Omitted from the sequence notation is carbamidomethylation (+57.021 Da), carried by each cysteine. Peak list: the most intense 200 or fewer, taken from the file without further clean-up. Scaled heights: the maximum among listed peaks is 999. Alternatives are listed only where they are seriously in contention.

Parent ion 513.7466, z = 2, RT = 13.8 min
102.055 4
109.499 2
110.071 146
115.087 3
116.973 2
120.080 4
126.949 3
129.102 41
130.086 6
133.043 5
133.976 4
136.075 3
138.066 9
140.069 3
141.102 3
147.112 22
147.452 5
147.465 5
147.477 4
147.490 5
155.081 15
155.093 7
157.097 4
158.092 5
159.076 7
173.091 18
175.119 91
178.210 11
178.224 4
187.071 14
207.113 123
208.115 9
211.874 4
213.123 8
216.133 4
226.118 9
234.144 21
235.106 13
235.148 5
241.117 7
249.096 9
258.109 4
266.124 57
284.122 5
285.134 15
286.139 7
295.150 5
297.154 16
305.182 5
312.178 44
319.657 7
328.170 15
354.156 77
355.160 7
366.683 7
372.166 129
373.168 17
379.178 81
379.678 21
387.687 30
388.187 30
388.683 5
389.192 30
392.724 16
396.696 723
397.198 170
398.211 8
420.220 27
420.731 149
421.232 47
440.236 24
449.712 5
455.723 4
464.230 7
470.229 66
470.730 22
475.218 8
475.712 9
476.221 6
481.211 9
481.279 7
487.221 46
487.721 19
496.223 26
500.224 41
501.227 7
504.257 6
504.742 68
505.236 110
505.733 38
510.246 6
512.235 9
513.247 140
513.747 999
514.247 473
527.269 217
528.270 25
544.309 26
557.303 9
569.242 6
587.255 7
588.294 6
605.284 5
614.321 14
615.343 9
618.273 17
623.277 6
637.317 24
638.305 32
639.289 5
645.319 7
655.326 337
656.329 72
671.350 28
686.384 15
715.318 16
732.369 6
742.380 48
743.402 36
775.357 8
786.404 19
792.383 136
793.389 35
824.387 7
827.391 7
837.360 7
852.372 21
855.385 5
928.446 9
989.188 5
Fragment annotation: y1 +R (175.12), y2 +H (312.18), y3 +Q (440.24), y4 +S (527.27), y5 +Q (655.33), y5^2 (328.17), y6 +H (792.38), y6^2 (396.70), y7^2 +F (470.23), b2 +SF (235.11), b3 +H (372.17), b4 +Q (500.22), b5 +S (587.26), b6 +Q (715.32), b7 +H (852.37), y1-NH3 (158.09), y2-NH3 (295.15), y4-NH3 (510.25), y5-H2O (637.32), y5-NH3 (638.31), y5-NH3^2 (319.66), y6-NH3 (775.36), y6-H2O^2 (387.69), y6-NH3^2 (388.19), b3-H2O (354.16), b5-H2O (569.24), a2 (207.11), a7 (824.39), precursor-H2O^2 (504.74), precursor-NH3^2 (505.24), precursor^2 (513.75), int HQ (266.12), int FH (285.13), int HQSQ (481.21), immonium H (110.07), immonium F (120.08), a2 M+1 (208.12), int FH M+1 (286.14), b3-H2O M+1 (355.16), b3 M+1 (373.17), y6-NH3^2 M+1 (388.68), y6^2 M+1 (397.20), y7^2 M+1 (470.73), b4 M+1 (501.23), precursor-NH3^2 M+1 (505.73), precursor^2 M+1 (514.25), y4 M+1 (528.27), y5 M+1 (656.33), y6 M+1 (793.39)
Peptide call: SFHQSQHR (confidence 99%)
Modifications: none
Calculated mass: 1025.4791 Da
Bond coverage: 7 of 7
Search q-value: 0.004
Neutral mass: 1025.479 Da
Cleavage: one end was not made by the enzyme
Order not fixed by the main ion series: none

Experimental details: Note that the data were acquired on Orbitrap Fusion ETD with HCD fragmentation. No biological sample was used; the peptides were synthesised.